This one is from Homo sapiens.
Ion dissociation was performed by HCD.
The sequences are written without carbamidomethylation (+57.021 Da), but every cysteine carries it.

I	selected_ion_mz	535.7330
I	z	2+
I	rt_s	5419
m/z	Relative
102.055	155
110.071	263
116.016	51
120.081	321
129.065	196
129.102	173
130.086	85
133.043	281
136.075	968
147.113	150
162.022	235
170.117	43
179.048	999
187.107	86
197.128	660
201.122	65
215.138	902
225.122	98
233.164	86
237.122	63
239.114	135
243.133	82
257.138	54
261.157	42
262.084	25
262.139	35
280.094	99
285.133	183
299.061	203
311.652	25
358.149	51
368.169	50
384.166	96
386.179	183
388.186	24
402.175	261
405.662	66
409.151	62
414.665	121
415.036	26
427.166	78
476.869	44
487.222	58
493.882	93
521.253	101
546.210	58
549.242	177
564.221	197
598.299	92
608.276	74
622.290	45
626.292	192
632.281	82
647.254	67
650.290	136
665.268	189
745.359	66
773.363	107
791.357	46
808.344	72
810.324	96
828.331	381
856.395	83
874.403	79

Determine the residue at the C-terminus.
C = cysteine.

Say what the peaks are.
102.055: a1 | 110.071: imm(H) | 120.081: imm(F) | 133.043: imm(C(cam)) | 136.075: imm(Y) | 179.048: y1 | 215.138: a2 | 225.122: b2-H2O | 239.114: TH internal | 243.133: b2 | 257.138: HF-CO internal | 262.084: y2-H2O | 280.094: y2 | 285.133: HF internal | 368.169: THF-H2O internal | 384.166: YTH-H2O internal | 386.179: THF internal | 388.186: b3-H2O | 402.175: YTH internal | 405.662: y6-H2O^2+ | 409.151: y3-H2O | 414.665: y6^2+ | 427.166: y3 | 546.210: y4-H2O | 549.242: YTHF internal | 564.221: y4 | 626.292: b5-H2O | 647.254: y5-H2O | 665.268: y5 | 773.363: b6-H2O | 810.324: y6-H2O | 828.331: y6 | 874.403: b7-H2O

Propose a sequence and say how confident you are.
{"EIYTHFTC": "99%"}

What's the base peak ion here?
Ion y1 is the peak at m/z 179.048: the last residue (C), charge 1+.

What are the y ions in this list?
y1, y2, y3, y4, y5 and y6.

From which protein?
Guanine nucleotide-binding protein G(i) subunit alpha-3 (GNAI3, P08754), residues 318 to 325 (shared; other genes: 2).

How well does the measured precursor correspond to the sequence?
Taking 535.7342 as the calculated m/z, the error equals -2.3 ppm.